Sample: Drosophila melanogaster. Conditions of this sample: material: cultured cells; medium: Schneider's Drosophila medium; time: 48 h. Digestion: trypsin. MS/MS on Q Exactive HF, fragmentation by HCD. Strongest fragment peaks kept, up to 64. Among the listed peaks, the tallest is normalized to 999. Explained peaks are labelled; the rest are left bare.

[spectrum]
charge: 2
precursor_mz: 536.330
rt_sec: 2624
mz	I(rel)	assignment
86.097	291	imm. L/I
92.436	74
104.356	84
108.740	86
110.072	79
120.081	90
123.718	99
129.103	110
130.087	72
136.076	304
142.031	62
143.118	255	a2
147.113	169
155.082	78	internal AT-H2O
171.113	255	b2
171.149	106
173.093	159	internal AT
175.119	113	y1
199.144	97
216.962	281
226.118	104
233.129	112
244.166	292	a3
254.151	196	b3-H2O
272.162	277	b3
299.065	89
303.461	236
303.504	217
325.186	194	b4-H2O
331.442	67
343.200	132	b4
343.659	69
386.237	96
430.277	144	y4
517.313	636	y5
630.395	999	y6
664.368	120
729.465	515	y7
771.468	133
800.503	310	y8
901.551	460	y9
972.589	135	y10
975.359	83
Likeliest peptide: VATAVLSIAAR, 99%
Modifications: none
Elemental formula: C47H86N14O14
Calculated monoisotopic mass: 1070.6448 Da
Backbone bonds with an ion: 8 of 10
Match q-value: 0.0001
Protein: 26S proteasome non-ATPase regulatory subunit 1 (Rpn2, Q9V3P6)
Protein's organism: Drosophila melanogaster
Measured neutral mass: 1070.645 Da